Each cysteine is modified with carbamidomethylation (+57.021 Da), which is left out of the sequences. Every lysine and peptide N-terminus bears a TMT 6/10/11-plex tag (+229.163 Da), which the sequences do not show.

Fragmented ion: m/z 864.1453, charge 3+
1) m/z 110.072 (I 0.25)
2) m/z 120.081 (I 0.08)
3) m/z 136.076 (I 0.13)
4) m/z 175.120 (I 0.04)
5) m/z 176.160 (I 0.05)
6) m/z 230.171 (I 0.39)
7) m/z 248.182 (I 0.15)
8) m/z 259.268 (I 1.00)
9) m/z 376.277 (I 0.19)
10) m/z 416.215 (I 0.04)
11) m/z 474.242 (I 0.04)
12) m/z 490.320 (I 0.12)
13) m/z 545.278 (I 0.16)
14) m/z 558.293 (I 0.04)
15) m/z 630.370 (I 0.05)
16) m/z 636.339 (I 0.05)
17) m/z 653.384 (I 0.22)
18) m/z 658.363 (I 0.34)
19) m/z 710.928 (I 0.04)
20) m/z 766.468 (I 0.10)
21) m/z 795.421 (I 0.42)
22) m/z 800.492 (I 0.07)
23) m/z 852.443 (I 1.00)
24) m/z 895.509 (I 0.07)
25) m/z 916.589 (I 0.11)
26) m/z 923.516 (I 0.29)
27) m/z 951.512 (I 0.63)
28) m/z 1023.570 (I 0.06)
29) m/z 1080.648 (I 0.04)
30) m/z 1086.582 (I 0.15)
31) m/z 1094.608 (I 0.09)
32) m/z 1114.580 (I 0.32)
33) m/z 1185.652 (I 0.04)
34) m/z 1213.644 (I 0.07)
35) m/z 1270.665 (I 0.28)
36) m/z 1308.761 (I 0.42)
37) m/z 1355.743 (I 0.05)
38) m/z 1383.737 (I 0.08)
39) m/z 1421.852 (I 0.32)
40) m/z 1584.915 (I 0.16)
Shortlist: {"DEAIHGVYVGLLAQEIYNK": "secure, 99%"}
Modified residues: only the fixed ones | Chemical formula: C113[13C]8H190N26[15N]2O34 | Error: -2.6 ppm | Bond coverage: 16 of 18 | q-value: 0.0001 | Protein match: Ribonucleoside-diphosphate reductase subunit beta (nrdF, P50621) | Species: Bacillus subtilis | Stretches of unproven order: D1-E2
Ions assigned: {"110.072": "Imm-H", "136.076": "Imm-Y", "230.171": "intact tag", "376.277": "y1+", "474.242": "b2+", "490.320": "y2+", "545.278": "b3+", "630.370": "a4+", "653.384": "y3+", "658.363": "b4+", "766.468": "y4+", "795.421": "b5+", "852.443": "b6+", "895.509": "y5+", "923.516": "a7+", "951.512": "b7+", "1023.570": "y6+", "1086.582": "a8+", "1094.608": "y7+", "1114.580": "b8+", "1185.652": "a9+", "1213.644": "b9+", "1270.665": "b10+"}

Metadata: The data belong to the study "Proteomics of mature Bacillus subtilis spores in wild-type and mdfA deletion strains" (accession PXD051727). organism=Bacillus subtilis PY79. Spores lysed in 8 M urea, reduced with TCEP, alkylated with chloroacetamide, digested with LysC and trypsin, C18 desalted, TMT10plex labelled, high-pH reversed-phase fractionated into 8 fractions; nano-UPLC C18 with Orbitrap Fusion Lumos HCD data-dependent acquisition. Sample details: strain: PY79; material: mature spores; extract: high pH reversed-phase peptide fraction; fraction: 5. Digestion was done with trypsin.